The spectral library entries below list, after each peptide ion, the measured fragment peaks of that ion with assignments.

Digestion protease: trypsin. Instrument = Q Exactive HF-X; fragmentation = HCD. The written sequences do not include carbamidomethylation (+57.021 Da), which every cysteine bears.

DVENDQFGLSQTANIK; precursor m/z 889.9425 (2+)
129.104 8 y1-H2O
130.088 10 y1-NH3
147.115 24 y1
185.168 12
187.111 74 a2
187.147 12
213.163 11
215.106 52 b2
215.141 8
226.086 11 internal EN-H2O
244.096 20 internal EN
260.201 15 y2
296.202 9
314.213 13
341.115 18 internal END-H2O
344.149 21 b3
358.140 18 internal NDQ
359.124 18 internal END
374.246 27 y3
445.284 23 y4
469.175 9
470.160 8
546.333 29 y5
564.286 17
565.290 25
573.223 18 b5
674.392 18 y6
684.257 12 b6-NH3
701.286 8 b6
761.427 76 y7
825.436 8
848.351 8 b7
874.516 16 y8
931.535 100 y9
1078.606 59 y10
1189.641 12 y11-NH3
1206.668 14 y11
1321.695 14 y12
1435.737 9 y13
1436.739 10 y13 iso1
How sure: almost certain, 99%

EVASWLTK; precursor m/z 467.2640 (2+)
104.055 4
113.073 4
129.104 9 y1-H2O
130.088 7 y1-NH3
147.115 18 y1
159.094 7 immonium W
161.077 6
183.116 30
199.184 100
200.143 6
201.126 24 a2
211.111 6 b2-H2O
217.140 5
227.179 32
246.129 5
246.185 17
248.164 15 y2
261.094 6
274.124 4
274.163 6
300.926 5
312.161 4
344.132 9
345.255 6
361.250 10 y3
362.143 12
429.235 4
443.202 14
446.305 14
461.213 12
547.333 12 y4
556.288 4
575.350 15
632.353 7
634.365 15 y5
705.402 25 y6
706.392 94
708.387 8
760.392 4
819.476 39
How sure: almost certain, 99%

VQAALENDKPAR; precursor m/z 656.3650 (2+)
117.104 36
120.046 15
129.067 9
129.104 51
136.064 13
147.115 16
175.122 12 y1
185.095 8
211.110 23 b2-NH3
216.816 18
228.138 91 b2
271.144 9 internal QAA
290.086 10
299.176 54 b3
300.941 30
343.212 35 y3
363.192 16
370.212 17 b4
419.201 9
419.256 9
471.310 40 y4
478.225 8
507.283 11 y9(2+)
542.802 35 y10(2+)
591.769 11
597.829 9 y11-H2O(2+)
598.319 29 y11-NH3(2+)
606.829 20 y11(2+)
638.845 17
647.284 62
647.773 26
664.301 8
700.383 20 y6
765.353 11
829.426 54 y7
894.391 19
942.515 45 y8
1013.555 30 y9
1014.535 14
1084.592 100 y10
How sure: almost certain, 99%

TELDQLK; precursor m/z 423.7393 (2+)
101.073 3 immonium Q
127.052 3
129.104 9 y1-H2O
136.078 2
140.073 4
145.063 6
147.115 4 y1
157.099 4
168.068 3
173.058 11
173.131 2
175.122 8
185.095 3
187.074 3
197.131 5
203.106 21 a2
215.142 3
226.122 15
227.105 5
231.101 10 b2
244.097 2
244.133 9
259.144 3
260.201 4 y2
272.128 3
276.171 6
337.700 2
357.181 6 internal LDQ
371.233 3 y3-NH3
388.261 3 y3
389.257 18
503.290 8 y4
518.300 12
557.313 3
575.323 100
603.364 3
616.376 20 y5
674.393 9
731.417 5
745.419 4 y6
How sure: almost certain, 99%

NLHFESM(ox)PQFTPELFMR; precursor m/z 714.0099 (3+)
110.073 15 immonium H
115.089 44
120.083 39 immonium F
129.104 7
136.078 12
147.115 10
175.122 10 y1
198.127 8 internal PQ-CO
200.142 8 a2
226.122 63 internal PQ
249.164 16
277.158 13
300.931 8
365.198 18 b3
373.191 9 internal PQF
395.271 8
396.713 23 y6(2+)
429.189 11 b7-H2O(2+)
453.236 7 y3
473.279 31
512.269 8 b4
566.321 17 y4
624.815 10 y10-NH3(2+)
633.328 12 y10(2+)
641.312 13 b5
695.368 11 y5
705.360 33
710.335 16 b6-H2O
728.347 17 b6
792.418 100 y6
803.474 8
857.372 26 b7-H2O
875.382 54 b7
893.467 39 y7
904.525 15
1004.543 8
1040.537 54 y8
1100.491 7 b9
1150.654 9
1265.650 12 y10
How sure: highly likely, 90%